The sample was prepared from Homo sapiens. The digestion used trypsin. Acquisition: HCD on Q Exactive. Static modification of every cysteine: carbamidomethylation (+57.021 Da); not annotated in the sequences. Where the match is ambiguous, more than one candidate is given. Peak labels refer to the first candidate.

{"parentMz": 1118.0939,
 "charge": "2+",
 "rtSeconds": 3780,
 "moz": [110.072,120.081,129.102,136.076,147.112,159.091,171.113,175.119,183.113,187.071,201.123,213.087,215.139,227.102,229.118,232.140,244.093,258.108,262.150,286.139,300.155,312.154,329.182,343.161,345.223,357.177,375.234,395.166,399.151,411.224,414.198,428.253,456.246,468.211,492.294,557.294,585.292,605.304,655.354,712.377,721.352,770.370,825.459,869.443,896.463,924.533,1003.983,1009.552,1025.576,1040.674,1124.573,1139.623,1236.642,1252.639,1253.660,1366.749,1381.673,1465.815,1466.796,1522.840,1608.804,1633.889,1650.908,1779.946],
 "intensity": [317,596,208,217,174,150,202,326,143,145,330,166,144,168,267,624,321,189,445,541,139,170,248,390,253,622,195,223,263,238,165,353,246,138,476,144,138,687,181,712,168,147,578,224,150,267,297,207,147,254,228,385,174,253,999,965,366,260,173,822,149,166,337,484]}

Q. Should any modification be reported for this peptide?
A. No, nothing to report.

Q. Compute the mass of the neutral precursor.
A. 2234.173 Da. Working: subtract the proton mass 1.00728 from the m/z, then multiply by 2.

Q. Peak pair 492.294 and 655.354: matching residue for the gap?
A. gap=163.060; residue=tyrosine (Y); residue mass=163.063

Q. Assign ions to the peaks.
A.
y1 +R	175.119
y2 +G	232.140
y3 +I	345.223
y4 +F	492.294
y5 +Y	655.354
y6 +G	712.377
y7 +L	825.459
y8 +V	924.533
y9 +T	1025.576
y10 +N	1139.623
y11 +N	1253.660
y12 +I	1366.749
y13 +V	1465.815
y14 +G	1522.840
y15 +Q	1650.908
y16 +E	1779.946
b2 +LG	171.113
b3 +D	286.139
b4 +A	357.177
b5 +V	456.246
b6 +E	585.292
b8 +QG	770.370
b9 +V	869.443
y11-NH3	1236.642
y15-NH3	1633.889
a4	329.182
a5	428.253
a6	557.294
internal TV-H2O	183.113
internal DA	187.071
internal TV	201.123
internal VE	229.118
internal GDA	244.093
internal EQ	258.108
internal AVE	300.155
internal GDAV	343.161
internal VEQG	414.198
immonium F	120.081
immonium Y	136.076

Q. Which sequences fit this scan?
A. LGDAVEQGVINNTVLGYFIGR (prob. 99%)

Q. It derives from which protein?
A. Glycine--tRNA ligase (GARS1, P41250), residues 392 to 412.